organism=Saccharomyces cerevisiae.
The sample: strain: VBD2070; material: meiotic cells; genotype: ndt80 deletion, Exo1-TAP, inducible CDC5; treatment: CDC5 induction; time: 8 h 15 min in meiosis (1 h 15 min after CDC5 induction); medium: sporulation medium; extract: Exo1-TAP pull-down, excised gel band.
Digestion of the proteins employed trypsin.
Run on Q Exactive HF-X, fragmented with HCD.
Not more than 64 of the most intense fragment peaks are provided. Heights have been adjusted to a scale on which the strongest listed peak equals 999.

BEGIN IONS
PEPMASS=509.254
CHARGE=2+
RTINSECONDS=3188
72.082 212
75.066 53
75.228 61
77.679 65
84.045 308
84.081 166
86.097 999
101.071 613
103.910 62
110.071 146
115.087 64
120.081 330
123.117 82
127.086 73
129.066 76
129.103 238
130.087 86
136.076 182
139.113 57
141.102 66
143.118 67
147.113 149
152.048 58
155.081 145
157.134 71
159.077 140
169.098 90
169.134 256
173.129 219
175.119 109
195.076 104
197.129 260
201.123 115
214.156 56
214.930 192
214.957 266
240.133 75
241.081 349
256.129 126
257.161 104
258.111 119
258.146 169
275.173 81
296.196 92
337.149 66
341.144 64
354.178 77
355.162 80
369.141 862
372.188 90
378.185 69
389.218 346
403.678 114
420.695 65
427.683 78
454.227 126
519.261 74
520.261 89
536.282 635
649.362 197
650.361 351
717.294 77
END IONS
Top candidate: (-17.03)-QEQIFNQK (almost certain)
Modifications: cyclisation to pyroglutamate on the N-terminus | Formula: C45H68N12O15
Peak identities: Imm-L/I 86.10 | b(3) 369.14 | y(4) 536.28 | Imm-Q 101.07 | b(2) 241.08 | y(3) 389.22 | Imm-F 120.08 | a(1) 84.05 | y(1)-H2O 129.10 | y(5) 649.36 | y(2)-NH3 258.15 | Imm-K-NH3 84.08 | y(1) 147.11 | EQ internal 258.11 | y(2)-H2O 257.16 | y(3)-NH3 372.19 | y(1)-NH3 130.09 | y(2) 275.17 | y(4)-NH3 519.26 | a(3) 341.14